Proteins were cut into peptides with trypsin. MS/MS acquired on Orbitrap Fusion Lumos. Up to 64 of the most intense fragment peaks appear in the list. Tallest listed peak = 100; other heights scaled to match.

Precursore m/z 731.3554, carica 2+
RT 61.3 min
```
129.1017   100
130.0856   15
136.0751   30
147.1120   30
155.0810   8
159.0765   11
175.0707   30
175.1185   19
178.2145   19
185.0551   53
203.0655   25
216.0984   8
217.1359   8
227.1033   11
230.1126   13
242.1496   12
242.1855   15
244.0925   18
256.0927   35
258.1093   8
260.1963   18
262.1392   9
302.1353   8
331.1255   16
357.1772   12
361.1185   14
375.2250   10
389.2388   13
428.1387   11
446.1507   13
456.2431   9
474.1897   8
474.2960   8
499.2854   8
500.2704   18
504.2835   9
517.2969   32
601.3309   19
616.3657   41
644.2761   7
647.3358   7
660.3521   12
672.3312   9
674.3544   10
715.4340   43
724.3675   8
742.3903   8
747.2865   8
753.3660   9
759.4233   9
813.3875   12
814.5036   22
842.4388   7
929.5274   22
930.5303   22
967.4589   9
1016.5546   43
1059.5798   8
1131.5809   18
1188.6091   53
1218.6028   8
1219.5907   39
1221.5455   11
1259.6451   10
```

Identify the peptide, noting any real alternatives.
DSAGDSDVVVQELK
Conf.: 99%

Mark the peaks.
| m/z | ion |
|---|---|
| 147.1120 | y1 +K |
| 260.1963 | y2 +L |
| 389.2388 | y3 +E |
| 517.2969 | y4 +Q |
| 616.3657 | y5 +V |
| 715.4340 | y6 +V |
| 814.5036 | y7 +V |
| 929.5274 | y8 +D |
| 1016.5546 | y9 +S |
| 1131.5809 | y10 +D |
| 1188.6091 | y11 +G |
| 1259.6451 | y12 +A |
| 203.0655 | b2 +DS |
| 331.1255 | b4 +AG |
| 446.1507 | b5 +D |
| 129.1017 | y1-H2O |
| 130.0856 | y1-NH3 |
| 499.2854 | y4-H2O |
| 500.2704 | y4-NH3 |
| 185.0551 | b2-H2O |
| 256.0927 | b3-H2O |
| 428.1387 | b5-H2O |
| 175.0707 | a2 |
| 159.0765 | int. SA |
| 216.0984 | int. SAG |
| 230.1126 | int. QE-CO |
| 244.0925 | int. AGD |
| 258.1093 | int. QE |
| 302.1353 | int. SDV |
| 357.1772 | int. VQE |
| 456.2431 | int. VVQE |
| 930.5303 | y8 isotope |
Probably co-isolated: LKC(+57.02)EAVVADVLDK (2+), giving b2 242.1855, y2 262.1392, y3 375.2250, y6 660.3521, y7 759.4233, y11 1218.6028